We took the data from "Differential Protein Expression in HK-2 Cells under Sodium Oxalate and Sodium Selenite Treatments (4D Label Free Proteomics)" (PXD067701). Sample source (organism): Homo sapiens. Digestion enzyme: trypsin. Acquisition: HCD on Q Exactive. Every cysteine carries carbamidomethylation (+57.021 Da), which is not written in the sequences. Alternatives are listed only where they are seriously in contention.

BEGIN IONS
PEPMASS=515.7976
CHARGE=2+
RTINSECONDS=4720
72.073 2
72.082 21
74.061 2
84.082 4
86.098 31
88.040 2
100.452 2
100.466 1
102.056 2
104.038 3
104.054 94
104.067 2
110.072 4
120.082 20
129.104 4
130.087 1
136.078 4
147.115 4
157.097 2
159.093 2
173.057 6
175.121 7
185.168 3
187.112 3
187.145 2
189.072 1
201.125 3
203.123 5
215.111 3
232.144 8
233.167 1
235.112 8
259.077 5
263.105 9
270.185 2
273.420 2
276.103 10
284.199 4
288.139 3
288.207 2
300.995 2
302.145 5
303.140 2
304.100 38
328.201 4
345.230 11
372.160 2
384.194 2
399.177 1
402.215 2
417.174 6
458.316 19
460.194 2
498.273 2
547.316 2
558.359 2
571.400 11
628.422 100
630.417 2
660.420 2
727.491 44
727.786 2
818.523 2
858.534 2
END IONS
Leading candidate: DGMVGLIIGR - 99%
PTMs: none | From protein: Far upstream element-binding protein 2 (KHSRP, Q92945) | Neutral mass: 1029.581 Da | Specificity: one end was not made by the enzyme
What each peak is: 72.082 [imm(V)]; 86.098 [imm(L/I)]; 88.040 [a1]; 104.054 [imm(M)]; 129.104 [int VG-CO]; 157.097 [int VG]; 173.057 [b2]; 175.121 [y1]; 189.072 [int GM]; 232.144 [y2]; 270.185 [int VGL]; 276.103 [a3]; 284.199 [int GLI]; 288.139 [int GMV]; 304.100 [b3]; 328.201 [y3-NH3]; 345.230 [y3]; 458.316 [y4]; 460.194 [b5]; 571.400 [y5]; 628.422 [y6]; 727.491 [y7]; 858.534 [y8]